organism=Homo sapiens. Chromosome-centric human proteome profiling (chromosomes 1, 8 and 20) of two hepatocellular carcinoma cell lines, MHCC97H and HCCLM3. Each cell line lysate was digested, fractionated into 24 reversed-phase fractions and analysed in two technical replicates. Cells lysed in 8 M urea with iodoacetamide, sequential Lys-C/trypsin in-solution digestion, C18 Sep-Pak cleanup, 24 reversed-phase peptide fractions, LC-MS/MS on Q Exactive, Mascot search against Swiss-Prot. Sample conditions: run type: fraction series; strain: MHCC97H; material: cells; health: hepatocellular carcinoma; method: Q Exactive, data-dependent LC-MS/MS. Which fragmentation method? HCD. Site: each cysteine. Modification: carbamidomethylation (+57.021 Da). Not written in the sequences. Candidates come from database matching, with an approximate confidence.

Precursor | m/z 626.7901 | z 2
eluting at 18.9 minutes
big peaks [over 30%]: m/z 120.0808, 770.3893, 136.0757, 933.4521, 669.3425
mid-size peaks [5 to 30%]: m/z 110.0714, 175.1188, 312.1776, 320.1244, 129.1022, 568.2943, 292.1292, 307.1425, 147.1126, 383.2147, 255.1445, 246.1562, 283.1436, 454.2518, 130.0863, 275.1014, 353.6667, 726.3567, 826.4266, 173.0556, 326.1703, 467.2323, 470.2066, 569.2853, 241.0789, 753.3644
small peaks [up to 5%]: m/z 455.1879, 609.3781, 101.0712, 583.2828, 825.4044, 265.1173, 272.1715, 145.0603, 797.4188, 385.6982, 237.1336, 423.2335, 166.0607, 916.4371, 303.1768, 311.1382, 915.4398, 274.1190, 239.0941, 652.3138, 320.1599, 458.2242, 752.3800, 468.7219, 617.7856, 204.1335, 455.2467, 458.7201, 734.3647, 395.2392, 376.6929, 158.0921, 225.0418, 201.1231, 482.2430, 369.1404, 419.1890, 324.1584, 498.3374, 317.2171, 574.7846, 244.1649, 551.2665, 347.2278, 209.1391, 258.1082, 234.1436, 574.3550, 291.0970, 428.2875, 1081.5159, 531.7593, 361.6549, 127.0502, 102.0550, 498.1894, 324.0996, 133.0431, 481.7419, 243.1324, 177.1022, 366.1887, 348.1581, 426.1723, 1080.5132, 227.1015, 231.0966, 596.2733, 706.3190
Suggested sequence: N(deam)GFYTTNAHAR
Certainty: confident
Alternative assignments: nothing close
Formula: C54H77N17O18
Intensity explained: 64%
Peak identities: 110.0714 imm H; 120.0808 imm F; 136.0757 imm Y; 145.0603 a2; 158.0921 y1-NH3; 173.0556 b2; 175.1188 y1; 246.1562 y2; 265.1173 int(YT); 283.1436 int(FY-CO); 292.1292 a3; 311.1382 int(FY); 320.1244 b3; 326.1703 y6-H2O++; 366.1887 y3-NH3; 376.6929 y7-H2O++; 383.2147 y3; 385.6982 y7++; 454.2518 y4; 458.2242 y8-H2O++; 458.7201 y8-NH3++; 467.2323 y8++; 531.7593 y9-H2O++; 551.2665 y5-NH3; 568.2943 y5; 617.7856 precursor-H2O++; 652.3138 y6-NH3; 669.3425 y6; 752.3800 y7-H2O; 753.3644 y7-NH3; 770.3893 y7; 915.4398 y8-H2O; 916.4371 y8-H2O 13C; 933.4521 y8; 1080.5132 y9